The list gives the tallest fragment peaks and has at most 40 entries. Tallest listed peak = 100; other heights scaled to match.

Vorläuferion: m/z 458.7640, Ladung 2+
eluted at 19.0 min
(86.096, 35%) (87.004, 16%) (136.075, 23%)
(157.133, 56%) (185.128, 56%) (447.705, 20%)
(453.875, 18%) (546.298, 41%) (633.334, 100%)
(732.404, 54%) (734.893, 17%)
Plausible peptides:
#1 ALVSGVSQR | fairly high
Molecular formula: C38H69N13O13; Error: -0.4 ppm; Explained intensity: 79%; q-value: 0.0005; Observed mass: 915.513 Da
Labelled peaks:
86.096,immonium L/I
157.133,a2+
185.128,b2+
546.298,y5+
633.334,y6+
732.404,y7+

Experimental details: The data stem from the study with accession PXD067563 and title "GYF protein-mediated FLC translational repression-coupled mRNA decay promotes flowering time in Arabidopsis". The sample under study is from Arabidopsis thaliana. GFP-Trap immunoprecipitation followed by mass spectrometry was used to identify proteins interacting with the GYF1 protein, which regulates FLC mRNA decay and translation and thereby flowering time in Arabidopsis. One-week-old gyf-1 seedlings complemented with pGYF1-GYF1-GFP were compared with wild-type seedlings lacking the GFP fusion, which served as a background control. Sample conditions: material: seedlings; time: 1 week old; genotype: wild type; treatment: GFP-Trap pull-down; extract: GFP-Trap immunoprecipitate, on-bead digest. The peptides come from proteins digested with trypsin. MS instrument: Orbitrap Eclipse | fragmentation: HCD.